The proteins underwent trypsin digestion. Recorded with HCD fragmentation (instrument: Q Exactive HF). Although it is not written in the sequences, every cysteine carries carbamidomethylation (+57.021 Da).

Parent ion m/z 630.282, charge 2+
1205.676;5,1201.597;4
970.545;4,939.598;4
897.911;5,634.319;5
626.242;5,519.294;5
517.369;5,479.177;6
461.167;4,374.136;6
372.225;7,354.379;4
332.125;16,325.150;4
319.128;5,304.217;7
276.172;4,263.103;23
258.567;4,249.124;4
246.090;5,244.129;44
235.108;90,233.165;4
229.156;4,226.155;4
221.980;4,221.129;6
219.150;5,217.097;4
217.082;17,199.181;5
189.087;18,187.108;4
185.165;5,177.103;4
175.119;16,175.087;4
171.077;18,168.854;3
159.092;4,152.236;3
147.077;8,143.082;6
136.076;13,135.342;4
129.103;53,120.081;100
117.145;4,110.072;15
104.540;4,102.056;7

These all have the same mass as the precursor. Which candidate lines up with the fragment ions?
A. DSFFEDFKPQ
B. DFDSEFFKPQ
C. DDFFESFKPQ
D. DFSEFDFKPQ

The answer is DFSEFDFKPQ, option D.

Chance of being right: 99%
Peak identities:
- 147.08: y1 +Q
- 244.13: y2 +P
- 372.23: y3 +K
- 519.29: y4 +F
- 634.32: y5 +D
- 263.10: b2 +DF
- 479.18: b4 +SE
- 626.24: b5 +F
- 332.13: b3-18
- 461.17: b4-18
- 235.11: a2
- 189.09: SE-28 internal
- 217.08: SE internal
- 226.16: KP internal
- 276.17: FK internal
- 102.06: imm(E)
- 120.08: imm(F)